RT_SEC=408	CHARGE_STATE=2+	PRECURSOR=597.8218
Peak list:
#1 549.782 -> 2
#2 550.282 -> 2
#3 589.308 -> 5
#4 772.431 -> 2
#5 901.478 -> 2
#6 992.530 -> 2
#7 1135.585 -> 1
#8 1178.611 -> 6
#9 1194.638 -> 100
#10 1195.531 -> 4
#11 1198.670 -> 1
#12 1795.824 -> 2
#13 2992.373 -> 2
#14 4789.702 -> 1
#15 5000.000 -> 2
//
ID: RHELENQLR (confidence 90%)
Modified residues: none
Formula: C49H83N19O16
Theoretical neutral mass: 1193.6265 Da
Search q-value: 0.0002
Assignments: 772.431 [y6] | 901.478 [y7] | 589.308 [p-NH3^2] | 1194.638 [p]

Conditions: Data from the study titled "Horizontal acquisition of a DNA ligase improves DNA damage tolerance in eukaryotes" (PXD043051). This one is from Adineta vaga. The sample: material: whole animal soluble protein extract. Protein digestion was performed with trypsin. Run on timsTOF Pro.